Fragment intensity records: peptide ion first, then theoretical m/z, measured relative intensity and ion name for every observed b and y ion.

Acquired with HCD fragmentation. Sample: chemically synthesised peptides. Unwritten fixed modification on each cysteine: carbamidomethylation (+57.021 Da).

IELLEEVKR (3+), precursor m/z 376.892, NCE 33
<pre>
175.119|46% <y1>
243.134|40% <b2>
303.214|11% <y2>
330.687|7% <y5²⁺>
387.229|18% <y6²⁺>
402.282|29% <y3>
443.771|6% <y7²⁺>
531.325|47% <y4>
660.367|100% <y5>
773.452|58% <y6>
</pre>

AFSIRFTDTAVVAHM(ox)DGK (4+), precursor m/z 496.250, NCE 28
<pre>
147.113|10% <y1>
204.134|31% <y2>
219.113|24% <b2>
302.131|6% <y5²⁺>
306.145|2% <b3>
337.650|10% <y6²⁺>
387.184|18% <y7²⁺>
436.718|14% <y8²⁺>
466.197|10% <y4>
472.237|8% <y9²⁺>
520.264|5% <b9²⁺>
521.924|2% <y14³⁺>
522.761|9% <y10²⁺>
559.619|8% <y15³⁺>
580.274|8% <y11²⁺>
588.630|100% <y16³⁺>
603.255|25% <y5>
630.798|2% <y12²⁺>
637.652|15% <y17³⁺>
674.293|43% <y6>
773.361|41% <y7>
872.429|9% <y8>
1039.521|7% <b9>
</pre>

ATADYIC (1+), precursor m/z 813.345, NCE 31
<pre>
173.092|40% <b2>
179.048|72% <y1>
244.129|5% <b3>
292.133|70% <y2>
359.156|100% <b4>
455.196|11% <y3>
522.219|65% <b5>
635.304|7% <b6>
</pre>

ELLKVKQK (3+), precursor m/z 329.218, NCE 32
<pre>
147.113|20% <y1>
251.671|15% <y4²⁺>
275.171|59% <y2>
315.719|39% <y5²⁺>
356.218|23% <b3>
372.261|36% <y6²⁺>
403.266|55% <y3>
420.271|4% <b7²⁺>
502.335|100% <y4>
630.430|47% <y5>
</pre>